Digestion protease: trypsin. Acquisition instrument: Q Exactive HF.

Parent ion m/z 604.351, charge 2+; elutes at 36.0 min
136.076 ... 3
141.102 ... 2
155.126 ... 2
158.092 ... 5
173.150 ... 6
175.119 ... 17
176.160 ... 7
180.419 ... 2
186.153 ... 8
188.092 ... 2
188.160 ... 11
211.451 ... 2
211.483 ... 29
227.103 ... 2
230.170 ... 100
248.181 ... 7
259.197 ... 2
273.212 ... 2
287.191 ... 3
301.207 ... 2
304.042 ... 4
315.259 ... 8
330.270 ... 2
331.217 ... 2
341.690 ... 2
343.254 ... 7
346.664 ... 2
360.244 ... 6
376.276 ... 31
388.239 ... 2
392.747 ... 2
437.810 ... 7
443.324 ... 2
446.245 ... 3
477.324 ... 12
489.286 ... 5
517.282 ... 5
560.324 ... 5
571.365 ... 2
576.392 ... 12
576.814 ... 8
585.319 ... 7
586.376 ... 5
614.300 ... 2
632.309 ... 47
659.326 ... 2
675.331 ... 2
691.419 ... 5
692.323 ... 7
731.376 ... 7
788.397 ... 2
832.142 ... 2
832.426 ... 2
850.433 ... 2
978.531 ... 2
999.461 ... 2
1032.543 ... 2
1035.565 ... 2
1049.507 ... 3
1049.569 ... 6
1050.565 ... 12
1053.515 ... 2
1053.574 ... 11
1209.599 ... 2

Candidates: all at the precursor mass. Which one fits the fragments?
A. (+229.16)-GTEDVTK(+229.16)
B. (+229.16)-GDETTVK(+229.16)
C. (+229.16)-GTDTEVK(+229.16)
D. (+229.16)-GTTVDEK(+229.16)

Final answer: A, (+229.16)-GTEDVTK(+229.16). The b and y ions that match come to 10 for A, 5 for B, 4 for C and 5 for D.

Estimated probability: 99%
Assigned peaks: y1 376.276, y2 477.324, y3 576.392, y4 691.419, b1 287.191, b2 388.239, b3 517.282, b4 632.309, b5 731.376, b6 832.426, b4-H2O 614.300, a1 259.197, a2 360.244, a3 489.286, tag ion 230.170